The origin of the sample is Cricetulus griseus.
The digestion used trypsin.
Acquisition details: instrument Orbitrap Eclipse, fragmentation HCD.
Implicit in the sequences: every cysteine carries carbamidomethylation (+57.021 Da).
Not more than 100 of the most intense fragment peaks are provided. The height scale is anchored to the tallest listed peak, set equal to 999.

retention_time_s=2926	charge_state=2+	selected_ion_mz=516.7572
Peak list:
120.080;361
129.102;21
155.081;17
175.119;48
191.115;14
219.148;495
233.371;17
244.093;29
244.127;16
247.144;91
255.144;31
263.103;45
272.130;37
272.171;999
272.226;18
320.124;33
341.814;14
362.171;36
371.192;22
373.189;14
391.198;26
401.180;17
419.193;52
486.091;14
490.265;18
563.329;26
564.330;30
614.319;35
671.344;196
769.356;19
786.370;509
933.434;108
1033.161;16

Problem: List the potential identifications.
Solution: {"VFDGVQDPR": 0.99}

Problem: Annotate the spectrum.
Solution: {"120.080": "imm(F)", "175.119": "y1", "219.148": "a2", "244.093": "int. QD", "247.144": "b2", "255.144": "y2-NH3", "263.103": "int. FD", "272.171": "y2", "320.124": "int. FDG", "362.171": "b3", "391.198": "a4", "401.180": "b4-H2O", "419.193": "b4", "614.319": "y5", "671.344": "y6", "786.370": "y7", "933.434": "y8"}

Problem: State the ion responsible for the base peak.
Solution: m/z 272.171 is identified as y2, representing the last 2 residues (PR), charge 1+.